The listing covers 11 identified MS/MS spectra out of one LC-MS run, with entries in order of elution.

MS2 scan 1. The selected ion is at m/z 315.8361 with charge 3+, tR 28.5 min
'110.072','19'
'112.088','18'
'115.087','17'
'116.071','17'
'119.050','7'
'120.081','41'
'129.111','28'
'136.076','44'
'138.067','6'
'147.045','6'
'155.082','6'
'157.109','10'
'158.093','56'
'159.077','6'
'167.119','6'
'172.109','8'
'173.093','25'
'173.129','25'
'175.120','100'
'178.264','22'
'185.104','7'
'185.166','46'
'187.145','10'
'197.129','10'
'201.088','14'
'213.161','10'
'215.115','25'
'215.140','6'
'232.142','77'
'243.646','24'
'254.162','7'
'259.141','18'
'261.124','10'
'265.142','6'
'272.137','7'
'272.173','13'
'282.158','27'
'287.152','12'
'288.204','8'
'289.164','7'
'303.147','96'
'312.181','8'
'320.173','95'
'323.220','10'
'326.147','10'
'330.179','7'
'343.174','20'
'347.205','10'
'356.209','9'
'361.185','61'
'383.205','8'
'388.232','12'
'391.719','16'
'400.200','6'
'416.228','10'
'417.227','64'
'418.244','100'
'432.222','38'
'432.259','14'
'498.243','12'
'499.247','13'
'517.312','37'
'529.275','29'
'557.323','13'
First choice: YRPPAEGR [99%]
Modifications: none; Precursor error: +3.9 ppm; Observed mass: 944.486 Da; Stretches of unproven order: none
Fragment ions:
- 112.088: immonium R-NH3
- 136.076: immonium Y
- 157.109: y1-H2O
- 158.093: y1-NH3
- 173.093: int. AE-CO
- 175.120: y1
- 201.088: int. AE
- 215.115: y2-NH3
- 232.142: y2
- 254.162: int. RP
- 265.142: y5(2+)
- 303.147: b2-NH3
- 320.173: b2
- 343.174: y3-H2O
- 361.185: y3
- 383.205: y7-NH3(2+)
- 391.719: y7(2+)
- 400.200: b3-NH3
- 417.227: b3
- 432.222: y4
- 529.275: y5

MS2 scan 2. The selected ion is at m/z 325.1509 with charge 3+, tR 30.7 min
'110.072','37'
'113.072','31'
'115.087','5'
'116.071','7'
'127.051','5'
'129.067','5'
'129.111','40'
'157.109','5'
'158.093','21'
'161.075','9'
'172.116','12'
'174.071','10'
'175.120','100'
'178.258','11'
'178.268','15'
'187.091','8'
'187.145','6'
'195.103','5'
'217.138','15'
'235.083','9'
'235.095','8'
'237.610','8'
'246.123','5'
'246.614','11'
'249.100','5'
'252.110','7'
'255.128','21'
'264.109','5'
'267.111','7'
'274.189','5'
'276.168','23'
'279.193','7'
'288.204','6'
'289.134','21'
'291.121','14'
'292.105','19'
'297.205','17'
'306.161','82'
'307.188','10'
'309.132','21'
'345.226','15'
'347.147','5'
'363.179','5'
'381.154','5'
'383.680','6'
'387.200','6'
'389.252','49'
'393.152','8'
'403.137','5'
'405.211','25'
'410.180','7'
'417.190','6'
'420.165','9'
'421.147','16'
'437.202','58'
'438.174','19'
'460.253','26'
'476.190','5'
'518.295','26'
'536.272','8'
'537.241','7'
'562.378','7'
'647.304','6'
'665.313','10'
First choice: GNHEVMMR [99%]
Modifications: none; Precursor error: +4.0 ppm; Observed mass: 972.431 Da; Stretches of unproven order: G1-H3
Fragment ions:
- 110.072: immonium H
- 157.109: y1-H2O
- 158.093: y1-NH3
- 175.120: y1
- 249.100: int. HE-H2O
- 252.110: int. NH
- 267.111: int. HE
- 289.134: y2-NH3
- 291.121: b3-H2O
- 292.105: b3-NH3
- 306.161: y2
- 309.132: b3
- 381.154: int. NHE
- 410.180: a4
- 420.165: b4-H2O
- 421.147: b4-NH3
- 437.202: y3
- 438.174: b4
- 536.272: y4
- 537.241: b5
- 647.304: y5-H2O
- 665.313: y5

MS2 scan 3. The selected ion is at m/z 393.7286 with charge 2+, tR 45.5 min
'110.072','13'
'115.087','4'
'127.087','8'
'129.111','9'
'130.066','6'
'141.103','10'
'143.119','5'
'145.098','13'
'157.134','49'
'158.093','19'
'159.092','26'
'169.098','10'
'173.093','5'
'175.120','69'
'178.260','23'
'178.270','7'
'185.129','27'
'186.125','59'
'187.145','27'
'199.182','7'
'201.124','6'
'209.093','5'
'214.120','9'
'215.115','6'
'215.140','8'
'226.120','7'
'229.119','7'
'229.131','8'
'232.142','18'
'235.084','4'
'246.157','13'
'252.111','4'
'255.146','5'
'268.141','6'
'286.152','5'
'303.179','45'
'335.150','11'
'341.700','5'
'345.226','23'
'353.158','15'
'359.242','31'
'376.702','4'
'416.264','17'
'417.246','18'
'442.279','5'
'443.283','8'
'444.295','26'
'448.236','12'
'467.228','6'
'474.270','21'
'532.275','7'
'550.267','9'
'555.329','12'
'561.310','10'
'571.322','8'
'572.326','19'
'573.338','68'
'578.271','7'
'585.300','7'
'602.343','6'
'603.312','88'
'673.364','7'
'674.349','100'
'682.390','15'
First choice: NVEVIGR [99%]
Modifications: none; Precursor error: +3.9 ppm; Observed mass: 785.443 Da; Stretches of unproven order: N1-V2
Fragment ions:
- 158.093: y1-NH3
- 175.120: y1
- 186.125: a2
- 214.120: b2
- 215.115: y2-NH3
- 232.142: y2
- 345.226: y3
- 444.295: y4
- 555.329: y5-H2O
- 573.338: y5
Probably mixed in: TNHPQWIGAR (3+), giving y2 246.157, y3 303.179, b3 353.158, y4 416.264, b5 578.271, y5 602.343

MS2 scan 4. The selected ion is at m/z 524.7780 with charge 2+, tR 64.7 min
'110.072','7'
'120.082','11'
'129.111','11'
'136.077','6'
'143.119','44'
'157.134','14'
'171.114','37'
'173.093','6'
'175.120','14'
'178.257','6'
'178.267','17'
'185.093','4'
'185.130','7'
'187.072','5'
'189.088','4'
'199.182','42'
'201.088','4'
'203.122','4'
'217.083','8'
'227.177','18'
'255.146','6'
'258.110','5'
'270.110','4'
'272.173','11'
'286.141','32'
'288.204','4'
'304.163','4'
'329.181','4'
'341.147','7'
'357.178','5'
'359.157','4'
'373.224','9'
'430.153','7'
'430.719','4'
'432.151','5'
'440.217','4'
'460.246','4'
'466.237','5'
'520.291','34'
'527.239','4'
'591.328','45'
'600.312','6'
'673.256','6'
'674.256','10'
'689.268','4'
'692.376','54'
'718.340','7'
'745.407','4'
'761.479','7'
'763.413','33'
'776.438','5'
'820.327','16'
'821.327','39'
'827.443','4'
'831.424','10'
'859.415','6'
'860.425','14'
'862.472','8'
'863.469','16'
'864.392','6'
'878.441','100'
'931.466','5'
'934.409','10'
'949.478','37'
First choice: VADATAFTPR [99%]
Modifications: none; Precursor error: +6.2 ppm; Observed mass: 1047.541 Da; Stretches of unproven order: none
Fragment ions:
- 120.082: immonium F
- 143.119: a2
- 171.114: b2
- 173.093: int. AT
- 175.120: y1
- 187.072: int. AD
- 255.146: y2-NH3
- 258.110: int. ADA
- 272.173: y2
- 286.141: b3
- 329.181: a4
- 357.178: b4
- 359.157: int. ADAT
- 373.224: y3
- 430.719: y8-H2O(2+)
- 440.217: b5-H2O
- 466.237: y9-H2O(2+)
- 520.291: y4
- 591.328: y5
- 692.376: y6
- 745.407: y7-H2O
- 763.413: y7
- 860.425: y8-H2O
- 878.441: y8
- 931.466: y9-H2O
- 949.478: y9

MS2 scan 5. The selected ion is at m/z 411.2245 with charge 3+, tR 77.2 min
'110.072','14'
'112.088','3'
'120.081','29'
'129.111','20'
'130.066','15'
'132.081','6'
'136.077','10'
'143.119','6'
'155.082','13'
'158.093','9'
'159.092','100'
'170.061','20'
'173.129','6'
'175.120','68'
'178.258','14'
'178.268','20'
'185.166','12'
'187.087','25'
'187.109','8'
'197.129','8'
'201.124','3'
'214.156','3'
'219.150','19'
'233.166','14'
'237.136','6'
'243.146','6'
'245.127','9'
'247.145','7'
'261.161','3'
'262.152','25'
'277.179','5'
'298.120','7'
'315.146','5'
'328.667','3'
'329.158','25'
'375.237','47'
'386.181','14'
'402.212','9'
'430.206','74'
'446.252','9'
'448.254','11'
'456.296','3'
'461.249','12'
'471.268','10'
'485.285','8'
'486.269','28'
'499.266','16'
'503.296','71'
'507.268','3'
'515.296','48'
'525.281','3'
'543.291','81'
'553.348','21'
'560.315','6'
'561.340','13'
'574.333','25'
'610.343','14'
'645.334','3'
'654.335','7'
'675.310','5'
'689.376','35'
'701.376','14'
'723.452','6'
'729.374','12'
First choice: RGDTLWQISR [99%]
Modifications: none; Precursor error: +3.9 ppm; Observed mass: 1230.652 Da; Stretches of unproven order: R1-D3
Fragment ions:
- 112.088: immonium R-NH3
- 158.093: y1-NH3
- 159.092: immonium W
- 173.129: int. IS-CO
- 175.120: y1
- 201.124: int. IS
- 243.146: y4-H2O(2+)
- 245.127: y2-NH3
- 262.152: y2
- 315.146: int. WQ
- 329.158: b3
- 375.237: y3
- 402.212: a4
- 430.206: b4
- 485.285: y4-H2O
- 486.269: y4-NH3
- 503.296: y4
- 515.296: a5
- 525.281: b5-H2O
- 543.291: b5
- 689.376: y5
- 701.376: a6
- 729.374: b6

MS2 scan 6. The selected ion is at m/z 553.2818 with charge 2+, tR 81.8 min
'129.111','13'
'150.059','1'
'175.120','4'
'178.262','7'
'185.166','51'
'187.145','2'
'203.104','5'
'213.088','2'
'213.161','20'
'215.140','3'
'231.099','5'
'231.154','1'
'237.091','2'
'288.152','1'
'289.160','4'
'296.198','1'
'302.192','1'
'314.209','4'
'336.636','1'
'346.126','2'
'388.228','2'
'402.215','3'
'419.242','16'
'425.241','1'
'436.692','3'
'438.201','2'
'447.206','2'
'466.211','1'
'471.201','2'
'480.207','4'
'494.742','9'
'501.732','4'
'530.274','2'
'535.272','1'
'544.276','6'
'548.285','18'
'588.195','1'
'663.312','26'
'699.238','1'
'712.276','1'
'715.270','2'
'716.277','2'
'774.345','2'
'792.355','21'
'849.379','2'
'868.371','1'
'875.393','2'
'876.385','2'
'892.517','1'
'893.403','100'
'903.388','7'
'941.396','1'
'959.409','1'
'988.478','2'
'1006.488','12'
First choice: VLTEDEPFR [99%]
Modifications: none; Precursor error: +3.5 ppm; Observed mass: 1104.549 Da; Stretches of unproven order: P7-F8
Fragment ions:
- 175.120: y1
- 185.166: a2
- 187.145: int. LT-CO
- 203.104: int. TE-CO
- 213.088: int. TE-H2O
- 213.161: b2
- 215.140: int. LT
- 231.099: int. TE
- 296.198: b3-H2O
- 314.209: b3
- 346.126: int. TED
- 402.215: y3-NH3
- 419.242: y3
- 425.241: b4-H2O
- 438.201: y7-H2O(2+)
- 447.206: y7(2+)
- 494.742: y8-H2O(2+)
- 530.274: y4-H2O
- 544.276: prec-H2O(2+)
- 548.285: y4
- 663.312: y5
- 774.345: y6-H2O
- 792.355: y6
- 875.393: y7-H2O
- 876.385: y7-NH3
- 893.403: y7
- 988.478: y8-H2O
- 1006.488: y8

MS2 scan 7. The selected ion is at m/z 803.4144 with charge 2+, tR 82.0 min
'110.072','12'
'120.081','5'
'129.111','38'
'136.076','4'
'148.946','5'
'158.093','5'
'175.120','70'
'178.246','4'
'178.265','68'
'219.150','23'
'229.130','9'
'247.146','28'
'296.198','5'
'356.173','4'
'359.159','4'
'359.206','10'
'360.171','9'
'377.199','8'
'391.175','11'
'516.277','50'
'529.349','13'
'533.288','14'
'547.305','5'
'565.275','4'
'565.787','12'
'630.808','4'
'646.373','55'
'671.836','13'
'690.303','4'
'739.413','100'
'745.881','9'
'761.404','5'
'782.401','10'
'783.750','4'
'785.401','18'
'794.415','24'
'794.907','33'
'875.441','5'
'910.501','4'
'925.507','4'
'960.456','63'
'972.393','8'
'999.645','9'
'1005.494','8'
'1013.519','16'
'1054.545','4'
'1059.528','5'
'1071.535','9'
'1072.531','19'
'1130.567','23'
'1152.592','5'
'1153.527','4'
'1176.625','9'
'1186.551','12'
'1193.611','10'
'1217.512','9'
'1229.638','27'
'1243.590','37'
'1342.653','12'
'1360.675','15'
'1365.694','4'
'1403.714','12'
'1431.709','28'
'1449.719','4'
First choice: VFVGGDRNDVAVMAR [99%]
Modifications: none; Precursor error: +3.1 ppm; Observed mass: 1604.814 Da; Stretches of unproven order: V1-F2, G4-D6
Fragment ions:
- 120.081: immonium F
- 158.093: y1-NH3
- 175.120: y1
- 219.150: a2
- 247.146: b2
- 360.171: y3-NH3
- 377.199: y3
- 516.277: y9(2+)
- 547.305: y5
- 565.275: y10-NH3(2+)
- 565.787: b11(2+)
- 630.808: y12(2+)
- 646.373: y6
- 671.836: b13-H2O(2+)
- 761.404: y7
- 794.415: prec-H2O(2+)
- 794.907: prec-NH3(2+)
- 875.441: y8
- 960.456: b9
- 1059.528: b10
- 1130.567: b11
- 1229.638: b12
- 1243.590: y12-NH3
- 1342.653: b13-H2O
- 1360.675: b13
- 1403.714: a14
- 1431.709: b14

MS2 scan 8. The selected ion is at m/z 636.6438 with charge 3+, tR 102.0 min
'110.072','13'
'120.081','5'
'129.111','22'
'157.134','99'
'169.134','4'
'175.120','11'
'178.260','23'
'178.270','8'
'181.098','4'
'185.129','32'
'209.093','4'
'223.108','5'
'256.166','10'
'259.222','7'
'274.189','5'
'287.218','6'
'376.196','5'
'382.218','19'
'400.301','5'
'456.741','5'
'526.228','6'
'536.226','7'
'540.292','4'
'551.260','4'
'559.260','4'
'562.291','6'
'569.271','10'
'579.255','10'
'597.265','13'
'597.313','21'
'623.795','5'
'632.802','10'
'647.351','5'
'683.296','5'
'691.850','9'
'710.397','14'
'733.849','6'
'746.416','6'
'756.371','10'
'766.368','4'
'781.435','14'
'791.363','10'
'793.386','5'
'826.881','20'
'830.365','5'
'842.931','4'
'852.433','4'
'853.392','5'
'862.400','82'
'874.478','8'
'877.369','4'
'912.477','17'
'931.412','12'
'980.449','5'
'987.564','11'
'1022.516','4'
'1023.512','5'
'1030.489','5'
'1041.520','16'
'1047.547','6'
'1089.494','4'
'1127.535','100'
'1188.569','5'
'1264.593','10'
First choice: AIAADTTHPVTFFC(cam)GGSR [99%]
Modifications: carbamidomethylation on C14; Precursor error: +5.2 ppm; Observed mass: 1906.910 Da; Stretches of unproven order: A1-I2, G15-S17
Fragment ions:
- 110.072: immonium H
- 120.081: immonium F
- 157.134: a2
- 175.120: y1
- 185.129: b2
- 256.166: b3
- 376.196: y4
- 536.226: y5
- 623.795: y11-H2O(2+)
- 632.802: y11(2+)
- 683.296: y6
- 733.849: y13(2+)
- 791.363: y14(2+)
- 826.881: y15(2+)
- 830.365: y7
- 853.392: y16-H2O(2+)
- 862.400: y16(2+)
- 931.412: y8
- 1030.489: y9
- 1127.535: y10
- 1264.593: y11

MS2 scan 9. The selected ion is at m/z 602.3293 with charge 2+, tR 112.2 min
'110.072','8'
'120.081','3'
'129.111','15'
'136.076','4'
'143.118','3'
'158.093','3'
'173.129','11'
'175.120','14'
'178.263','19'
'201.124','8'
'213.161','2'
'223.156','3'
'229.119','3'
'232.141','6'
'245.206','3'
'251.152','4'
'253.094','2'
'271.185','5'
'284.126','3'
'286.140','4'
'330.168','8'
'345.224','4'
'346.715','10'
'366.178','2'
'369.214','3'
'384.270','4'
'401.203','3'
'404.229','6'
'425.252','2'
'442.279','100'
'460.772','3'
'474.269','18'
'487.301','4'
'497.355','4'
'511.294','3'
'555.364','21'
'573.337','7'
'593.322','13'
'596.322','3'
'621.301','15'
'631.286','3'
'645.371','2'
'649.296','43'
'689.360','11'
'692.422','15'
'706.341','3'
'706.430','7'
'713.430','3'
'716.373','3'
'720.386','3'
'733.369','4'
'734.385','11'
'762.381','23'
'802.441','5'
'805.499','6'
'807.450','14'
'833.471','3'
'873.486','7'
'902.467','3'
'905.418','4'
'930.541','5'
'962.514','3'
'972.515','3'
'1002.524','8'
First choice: (pyro)-QATLDHIPLGR [99%]
Modifications: cyclisation to pyroglutamate on the N-terminus; Precursor error: +2.7 ppm; Observed mass: 1202.644 Da; Stretches of unproven order: Q1-A2
Fragment ions:
- 110.072: immonium H
- 158.093: y1-NH3
- 175.120: y1
- 201.124: int. LD-CO
- 223.156: int. HI-CO
- 229.119: int. LD
- 232.141: y2
- 251.152: int. HI
- 253.094: int. DH
- 284.126: b3
- 330.168: int. TLD
- 345.224: y3
- 346.715: y6(2+)
- 366.178: int. LDH
- 401.203: int. ATLD
- 404.229: y7(2+)
- 425.252: y4-NH3
- 442.279: y4
- 460.772: y8(2+)
- 511.294: y9(2+)
- 555.364: y5
- 593.322: prec-H2O(2+)
- 621.301: a6
- 631.286: b6-H2O
- 649.296: b6
- 692.422: y6
- 734.385: a7
- 762.381: b7
- 807.450: y7
- 972.515: b9

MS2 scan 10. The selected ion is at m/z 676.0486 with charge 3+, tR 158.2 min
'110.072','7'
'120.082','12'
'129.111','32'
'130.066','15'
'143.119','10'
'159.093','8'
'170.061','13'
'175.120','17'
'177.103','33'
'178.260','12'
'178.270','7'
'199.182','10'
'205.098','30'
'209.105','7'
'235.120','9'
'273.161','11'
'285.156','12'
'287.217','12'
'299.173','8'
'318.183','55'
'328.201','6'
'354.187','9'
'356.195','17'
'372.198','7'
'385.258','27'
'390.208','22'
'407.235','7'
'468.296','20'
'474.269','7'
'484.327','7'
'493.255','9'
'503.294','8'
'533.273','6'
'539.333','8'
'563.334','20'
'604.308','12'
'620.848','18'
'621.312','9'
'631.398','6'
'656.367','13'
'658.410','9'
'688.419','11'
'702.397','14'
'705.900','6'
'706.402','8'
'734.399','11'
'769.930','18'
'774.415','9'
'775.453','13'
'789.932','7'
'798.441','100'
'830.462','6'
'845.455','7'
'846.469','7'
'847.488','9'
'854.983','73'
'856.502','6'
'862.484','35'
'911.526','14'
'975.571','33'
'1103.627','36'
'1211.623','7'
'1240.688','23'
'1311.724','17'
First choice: GFILGGAVAHQLSSGFVPIR [99%]
Modifications: none; Precursor error: +3.9 ppm; Observed mass: 2025.124 Da; Stretches of unproven order: G1-F2, G6-A7, P18-I19
Fragment ions:
- 110.072: immonium H
- 120.082: immonium F
- 175.120: y1
- 177.103: a2
- 205.098: b2
- 209.105: int. AH
- 285.156: int. GGAV
- 299.173: int. LGGA
- 318.183: b3
- 385.258: y3
- 484.327: y4
- 620.848: y11(2+)
- 631.398: y5
- 656.367: y12(2+)
- 688.419: y6
- 705.900: y13(2+)
- 706.402: y13(2+) 13C
- 769.930: y15(2+)
- 775.453: y7
- 789.932: y16-NH3(2+)
- 798.441: y16(2+)
- 845.455: y8-NH3
- 846.469: y17-NH3(2+)
- 854.983: y17(2+)
- 862.484: y8
- 911.526: y18(2+)
- 975.571: y9
- 1103.627: y10
- 1240.688: y11
- 1311.724: y12

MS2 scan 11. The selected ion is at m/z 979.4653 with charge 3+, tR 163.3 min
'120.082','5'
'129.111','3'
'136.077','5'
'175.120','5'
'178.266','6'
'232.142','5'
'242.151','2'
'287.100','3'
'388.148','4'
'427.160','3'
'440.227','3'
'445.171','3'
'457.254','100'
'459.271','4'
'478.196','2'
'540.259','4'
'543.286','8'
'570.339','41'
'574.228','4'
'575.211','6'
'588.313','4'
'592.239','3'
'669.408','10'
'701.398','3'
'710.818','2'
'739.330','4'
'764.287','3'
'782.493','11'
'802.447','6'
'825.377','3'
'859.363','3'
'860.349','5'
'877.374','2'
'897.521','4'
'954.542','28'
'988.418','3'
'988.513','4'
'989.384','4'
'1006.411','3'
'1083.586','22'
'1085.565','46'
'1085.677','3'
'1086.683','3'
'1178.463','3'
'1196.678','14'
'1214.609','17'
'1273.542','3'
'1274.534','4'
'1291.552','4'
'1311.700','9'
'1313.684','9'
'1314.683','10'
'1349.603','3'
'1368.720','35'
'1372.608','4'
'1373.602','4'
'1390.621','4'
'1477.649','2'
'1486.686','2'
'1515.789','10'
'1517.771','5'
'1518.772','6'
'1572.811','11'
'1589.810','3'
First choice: SPHFAPGMYSC(cam)LAGFVEPGETIENAVR [99%]
Modifications: carbamidomethylation on C11; Precursor error: +3.7 ppm; Observed mass: 2935.374 Da; Stretches of unproven order: S1-A5, P6-M8, Y9-A13, G14-F15, G19-E20, N24-V26
Fragment ions:
- 120.082: immonium F
- 136.077: immonium Y
- 175.120: y1
- 242.151: int. LAG
- 459.271: y4
- 540.259: b5
- 543.286: y10(2+)
- 588.313: y5
- 701.398: y6
- 802.447: y7
- 825.377: b8
- 988.513: y9
- 1085.565: y10
- 1214.609: y11
- 1313.684: y12
- 1314.683: y12 13C
- 1517.771: y14
- 1518.772: y14 13C

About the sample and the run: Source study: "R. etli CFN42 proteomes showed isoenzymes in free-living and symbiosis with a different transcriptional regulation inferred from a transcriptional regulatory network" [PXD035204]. The material is from Rhizobium etli CFN 42. Recorded for this sample: strain: CFN42; material: bacteroids from root nodules; setting: symbiosis with Phaseolus vulgaris; time: 18 days post-inoculation. Digested with trypsin. Spectra were acquired by HCD fragmentation; the instrument was LTQ.